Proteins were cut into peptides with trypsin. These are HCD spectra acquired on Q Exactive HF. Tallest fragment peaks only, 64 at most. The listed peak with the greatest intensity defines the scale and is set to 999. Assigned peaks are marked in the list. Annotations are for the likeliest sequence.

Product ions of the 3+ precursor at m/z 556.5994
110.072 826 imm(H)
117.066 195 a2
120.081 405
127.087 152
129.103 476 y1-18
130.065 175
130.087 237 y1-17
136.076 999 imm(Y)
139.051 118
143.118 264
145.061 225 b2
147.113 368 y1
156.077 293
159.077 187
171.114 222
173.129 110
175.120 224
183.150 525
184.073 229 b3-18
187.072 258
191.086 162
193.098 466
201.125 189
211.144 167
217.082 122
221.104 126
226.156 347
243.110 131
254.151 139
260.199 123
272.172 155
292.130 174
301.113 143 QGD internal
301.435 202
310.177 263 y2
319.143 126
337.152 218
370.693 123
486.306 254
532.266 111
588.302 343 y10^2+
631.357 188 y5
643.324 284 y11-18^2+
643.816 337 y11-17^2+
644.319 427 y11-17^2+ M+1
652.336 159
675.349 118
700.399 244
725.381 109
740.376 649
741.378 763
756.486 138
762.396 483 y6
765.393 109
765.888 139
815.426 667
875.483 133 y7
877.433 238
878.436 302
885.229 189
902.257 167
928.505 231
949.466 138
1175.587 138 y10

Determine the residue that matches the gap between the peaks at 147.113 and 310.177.
Difference 163.064, in line with tyrosine (Y) (residue mass 163.063).

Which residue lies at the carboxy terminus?
K (lysine).

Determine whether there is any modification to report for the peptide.
No.

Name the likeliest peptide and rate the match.
GSGYQGDQIMHALYK [0.99]